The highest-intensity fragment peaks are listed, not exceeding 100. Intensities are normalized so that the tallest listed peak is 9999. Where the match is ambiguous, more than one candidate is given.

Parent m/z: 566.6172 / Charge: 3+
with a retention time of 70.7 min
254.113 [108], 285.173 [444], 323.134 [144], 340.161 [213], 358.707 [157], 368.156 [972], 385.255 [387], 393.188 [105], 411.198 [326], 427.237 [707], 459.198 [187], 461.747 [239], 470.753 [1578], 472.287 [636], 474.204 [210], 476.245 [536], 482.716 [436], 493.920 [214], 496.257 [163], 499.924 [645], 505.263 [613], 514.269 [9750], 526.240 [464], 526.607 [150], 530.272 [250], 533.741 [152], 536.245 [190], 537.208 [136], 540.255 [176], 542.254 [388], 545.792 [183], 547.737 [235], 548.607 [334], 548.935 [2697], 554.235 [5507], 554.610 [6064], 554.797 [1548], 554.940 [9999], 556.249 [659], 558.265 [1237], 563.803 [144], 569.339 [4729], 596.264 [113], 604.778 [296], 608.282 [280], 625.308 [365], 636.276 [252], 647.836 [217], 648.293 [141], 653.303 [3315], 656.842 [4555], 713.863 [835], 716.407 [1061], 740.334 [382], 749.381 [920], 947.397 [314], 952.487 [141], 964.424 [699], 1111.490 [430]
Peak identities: y3 +PIR at 385.26; y4 +S at 472.29; y5 +P at 569.34; y5++ at 285.17; y6 +F at 716.41; y6++ at 358.71; y7++ +H at 427.24; y8++ +S at 470.75; y9++ +S at 514.27; y10++ +V at 563.80; y11++ +W at 656.84; y12++ +N at 713.86; y12+++ at 476.25; y13++ +A at 749.38; y13+++ at 499.92; y8-H2O++ at 461.75; y9-H2O++ at 505.26; y10-H2O++ at 554.80; y11-H2O++ at 647.84; b3-H2O at 254.11; b4-H2O at 368.16; b5-H2O at 554.24; b6-H2O at 653.30; b7-H2O at 740.33; b9-H2O at 964.42; b9-H2O++ at 482.72; b10-H2O at 1111.49; b10-H2O++ at 556.25; b11-H2O++ at 604.78; b12-H2O++ at 648.29; VSSH internal at 411.20; SSHF internal at 459.20
ID: EAANWVSSHFPSPIR (near certain, 99%)
PTMs: none | Formula: C77H112N22O22 | Precursor mass error: -1.4 ppm | Explained intensity: 63% | Bonds covered: 11 of 14 | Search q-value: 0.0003 | Organism: Mus musculus | Measured neutral mass: 1696.830 Da | Residues the ladder does not order: E1-A2, P13-R15

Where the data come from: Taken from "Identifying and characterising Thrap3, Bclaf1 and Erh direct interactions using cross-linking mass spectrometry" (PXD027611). Sample origin: Mus musculus. Conditions of this sample: strain: mouse embryonic stem cells; material: nuclear extract; treatment: DSSO cross-linking; extract: anti-ARID1A immunoprecipitation, high-pH reversed-phase fractionated. The digestion used trypsin. Instrument used: Orbitrap Fusion Lumos. Fragmentation used: CID.